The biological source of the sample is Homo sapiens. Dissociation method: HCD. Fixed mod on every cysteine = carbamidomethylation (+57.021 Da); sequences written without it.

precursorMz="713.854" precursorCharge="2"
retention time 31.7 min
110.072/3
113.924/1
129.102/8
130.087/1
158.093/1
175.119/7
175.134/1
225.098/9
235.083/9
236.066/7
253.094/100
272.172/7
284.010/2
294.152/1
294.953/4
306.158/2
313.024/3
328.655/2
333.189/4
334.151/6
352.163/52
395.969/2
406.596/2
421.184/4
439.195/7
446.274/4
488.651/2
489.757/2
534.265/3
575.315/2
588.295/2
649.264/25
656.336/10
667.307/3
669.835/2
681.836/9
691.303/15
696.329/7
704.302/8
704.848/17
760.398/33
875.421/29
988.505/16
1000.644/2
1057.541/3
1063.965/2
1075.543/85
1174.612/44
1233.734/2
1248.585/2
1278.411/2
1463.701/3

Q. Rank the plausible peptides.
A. DHVSLDGQELGTR, 99%

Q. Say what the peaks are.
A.
175.119  y1 +R
333.189  y3 +GT
446.274  y4 +L
575.315  y5 +E
760.398  y7 +GQ
875.421  y8 +D
988.505  y9 +L
1075.543  y10 +S
1174.612  y11 +V
656.336  y12++ +H
253.094  b2 +DH
352.163  b3 +V
439.195  b4 +S
667.307  b6 +LD
158.093  y1-NH3
1057.541  y10-H2O
235.083  b2-H2O
421.184  b4-H2O
534.265  b5-H2O
225.098  a2
704.848  p-H2O++
110.072  imm H

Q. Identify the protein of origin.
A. SH3 domain-binding protein 5-like (SH3BP5L, Q7L8J4), residues 359 to 371.

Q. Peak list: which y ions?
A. y1, y3, y4, y5, y7, y8, y9, y10, y11 and y12.